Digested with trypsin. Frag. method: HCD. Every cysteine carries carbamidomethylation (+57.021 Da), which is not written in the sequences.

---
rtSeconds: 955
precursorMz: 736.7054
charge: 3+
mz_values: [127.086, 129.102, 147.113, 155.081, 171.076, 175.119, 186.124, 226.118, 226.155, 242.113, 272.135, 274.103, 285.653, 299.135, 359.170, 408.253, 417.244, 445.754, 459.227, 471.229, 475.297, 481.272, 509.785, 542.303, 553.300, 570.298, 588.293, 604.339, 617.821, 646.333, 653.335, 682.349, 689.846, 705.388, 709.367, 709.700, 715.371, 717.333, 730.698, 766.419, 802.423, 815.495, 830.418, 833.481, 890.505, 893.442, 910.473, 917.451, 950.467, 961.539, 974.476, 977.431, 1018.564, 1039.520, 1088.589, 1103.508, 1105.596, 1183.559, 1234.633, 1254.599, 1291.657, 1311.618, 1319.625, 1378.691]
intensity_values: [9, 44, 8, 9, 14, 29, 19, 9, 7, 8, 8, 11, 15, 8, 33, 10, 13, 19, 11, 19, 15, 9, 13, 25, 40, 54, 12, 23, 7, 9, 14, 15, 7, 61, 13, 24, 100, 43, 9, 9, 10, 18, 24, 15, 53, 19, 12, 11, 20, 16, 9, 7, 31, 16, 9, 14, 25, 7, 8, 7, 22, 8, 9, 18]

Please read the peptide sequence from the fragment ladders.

A precursor at m/z 736.7054 with charge 3+ means a neutral mass of 2207.094 Da.

y-ion series, C-terminus onward, starting at 19.018 (water plus a proton):
y1 175.119: +156.101 = R
y? 475.297: +300.178 = a gap, not read here
y? 604.339: +129.042 = E
y? 705.388: +101.049 = T
y? 833.481: +128.093 = K
y? 890.505: +57.024 = G
y? 961.539: +71.034 = A
y? 1018.564: +57.025 = G
y? 1105.596: +87.032 = S
y? 1234.633: +129.037 = E
y? 1291.657: +57.024 = G
y? 1378.691: +87.034 = S
What remains between the final y ion and the whole peptide (MH+)? 829.41 = a gap, not read here

b series, read from the N-terminus, beginning at a proton (1.007):
b2 272.135: +271.128 = possibly D + R
b4 471.229: +199.094 = possibly A + Q
b5 570.298: +99.069 = V
b6 717.333: +147.035 = M(+15.99)
b7 830.418: +113.085 = L/I
b8 917.451: +87.033 = S
b9 974.476: +57.025 = G
b10 1103.508: +129.032 = E

Putting the steps together: [271.128 Da][199.094 Da]VM(+15.99)LSGESGAGKTE[300.178 Da]R. This is not a full sequence. I and L are not distinguished.

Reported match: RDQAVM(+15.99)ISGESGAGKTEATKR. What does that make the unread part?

271.128: RD, 271.128 by calculation
199.094: QA, 199.096 by calculation
300.178: ATK, 300.180 by calculation
Total: 2207.096 Da calculated, 2207.094 Da from the precursor.

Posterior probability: 99%
Ions assigned:
715.371: precursor-CH4SO+++
705.388: y6+
570.298: b5+
890.505: y8+
717.333: b6+
553.300: y11++
359.170: b6++
1018.564: y10+
175.119: y1+
1105.596: y11+
542.303: a5+
830.418: b7+
604.339: y5+
1291.657: y13+
445.754: y8++
471.229: b4+
186.124: internal GK
1378.691: y14+
961.539: y9+
1039.520: b10-CH4SO+
833.481: y7+
475.297: y4+
285.653: b5++
1103.508: b10+
653.335: b6-CH4SO+
509.785: y10++
417.244: y7++
910.473: b9-CH4SO+
917.451: b8+
274.103: internal SGE
459.227: b8++
802.423: a7+
766.419: b7-CH4SO+
974.476: b9+
646.333: y13++
730.698: precursor-H2O+++
481.272: y9++
1234.633: y12+
272.135: b2+
1311.618: b14-CH4SO+
1254.599: b13-CH4SO+
689.846: y14++
617.821: y12++
1183.559: b12-CH4SO+